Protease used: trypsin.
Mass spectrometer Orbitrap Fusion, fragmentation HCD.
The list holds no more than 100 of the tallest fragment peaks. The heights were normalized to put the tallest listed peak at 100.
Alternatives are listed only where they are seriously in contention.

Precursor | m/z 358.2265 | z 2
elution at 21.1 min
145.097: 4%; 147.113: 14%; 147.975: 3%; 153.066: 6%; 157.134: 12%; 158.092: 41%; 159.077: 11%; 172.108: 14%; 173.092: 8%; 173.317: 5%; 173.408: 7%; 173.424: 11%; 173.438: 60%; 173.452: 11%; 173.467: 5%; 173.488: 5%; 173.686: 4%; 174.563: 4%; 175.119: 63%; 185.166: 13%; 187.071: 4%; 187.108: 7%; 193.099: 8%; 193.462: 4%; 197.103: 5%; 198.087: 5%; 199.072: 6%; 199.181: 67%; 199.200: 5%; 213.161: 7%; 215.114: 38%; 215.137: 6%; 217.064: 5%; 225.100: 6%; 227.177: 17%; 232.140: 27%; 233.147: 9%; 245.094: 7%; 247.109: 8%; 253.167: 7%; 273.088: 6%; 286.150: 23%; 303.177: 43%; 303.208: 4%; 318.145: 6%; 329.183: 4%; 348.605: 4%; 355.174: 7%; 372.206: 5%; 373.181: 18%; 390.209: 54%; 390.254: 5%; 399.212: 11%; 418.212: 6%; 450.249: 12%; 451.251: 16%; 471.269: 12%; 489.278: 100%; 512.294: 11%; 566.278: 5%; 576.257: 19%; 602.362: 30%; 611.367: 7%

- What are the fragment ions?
  175.119 y1 +R, 232.140 y2 +G, 303.177 y3 +A, 390.209 y4 +S, 489.278 y5 +V, 602.362 y6 +L, 227.177 b2 +IL, 158.092 y1-NH3, 215.114 y2-NH3, 286.150 y3-NH3, 373.181 y4-NH3, 471.269 y5-H2O, 199.181 a2, 159.077 internal SA, 185.166 internal LV-CO, 187.108 internal VS, 213.161 internal LV

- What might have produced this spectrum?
  ILVSAGR (99%)

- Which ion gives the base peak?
  At m/z 489.278 the ion is y5, which denotes the last 5 residues (VSAGR), charge 1+.

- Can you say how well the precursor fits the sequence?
  The error is -0.5 ppm relative to the theoretical m/z of 358.2267.

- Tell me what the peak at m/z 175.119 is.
  The ion y1 gives the peak at m/z 175.119; it corresponds to the last residue (R), charge 1+.

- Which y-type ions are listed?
  y1, y2, y3, y4, y5 and y6.